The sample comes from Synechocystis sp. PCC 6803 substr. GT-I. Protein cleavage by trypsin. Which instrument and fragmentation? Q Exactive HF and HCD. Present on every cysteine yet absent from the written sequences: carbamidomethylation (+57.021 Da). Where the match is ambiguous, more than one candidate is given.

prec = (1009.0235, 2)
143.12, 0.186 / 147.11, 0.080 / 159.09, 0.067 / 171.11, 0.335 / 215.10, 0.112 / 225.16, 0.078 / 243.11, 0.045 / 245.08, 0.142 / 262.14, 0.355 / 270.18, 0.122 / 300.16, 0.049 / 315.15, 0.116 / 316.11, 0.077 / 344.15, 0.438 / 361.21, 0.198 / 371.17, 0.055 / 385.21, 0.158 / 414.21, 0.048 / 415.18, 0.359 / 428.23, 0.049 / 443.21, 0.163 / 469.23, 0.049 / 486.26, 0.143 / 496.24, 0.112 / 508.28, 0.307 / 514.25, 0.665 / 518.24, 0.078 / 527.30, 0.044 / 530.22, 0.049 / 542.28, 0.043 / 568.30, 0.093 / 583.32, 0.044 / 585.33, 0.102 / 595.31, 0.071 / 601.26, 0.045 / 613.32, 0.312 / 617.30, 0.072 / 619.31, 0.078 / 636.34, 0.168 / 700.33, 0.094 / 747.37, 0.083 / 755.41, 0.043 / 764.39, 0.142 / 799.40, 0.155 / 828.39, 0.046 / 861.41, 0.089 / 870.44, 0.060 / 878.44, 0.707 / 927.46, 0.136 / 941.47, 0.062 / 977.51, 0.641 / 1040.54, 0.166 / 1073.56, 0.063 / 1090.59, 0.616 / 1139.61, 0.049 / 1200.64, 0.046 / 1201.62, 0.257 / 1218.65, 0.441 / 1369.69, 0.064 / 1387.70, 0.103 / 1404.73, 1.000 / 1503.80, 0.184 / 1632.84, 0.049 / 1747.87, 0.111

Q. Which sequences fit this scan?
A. AVVDEVWQLVNQQFVDK
Certainty: 99%
Alternatives: none

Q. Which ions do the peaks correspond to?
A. 143.12 a2; 147.11 y1; 159.09 imm W; 171.11 b2; 215.10 internal-VD; 243.11 internal-NQ; 245.08 internal-DE; 262.14 y2; 270.18 b3; 315.15 internal-WQ; 344.15 internal-VDE; 361.21 y3; 371.17 internal-NQQ; 385.21 b4; 414.21 internal-VWQ; 428.23 internal-WQL; 443.21 internal-VVDE; 486.26 a5; 496.24 b5-H2O; 508.28 y4; 514.25 b5; 518.24 internal-NQQF; 527.30 internal-VWQL; 530.22 internal-DEVW; 585.33 a6; 595.31 b6-H2O; 613.32 b6; 619.31 y5-NH3; 636.34 y5; 747.37 y6-NH3; 764.39 y6; 799.40 b7; 861.41 y7-NH3; 878.44 y7; 927.46 b8; 977.51 y8; 1040.54 b9; 1073.56 y9-NH3; 1090.59 y9; 1139.61 b10; 1200.64 y10-H2O; 1201.62 y10-NH3; 1218.65 y10; 1387.70 y11-NH3; 1404.73 y11; 1503.80 y12; 1632.84 y13; 1747.87 y14

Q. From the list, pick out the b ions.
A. b2, b3, b4, b5, b6, b7, b8, b9 and b10.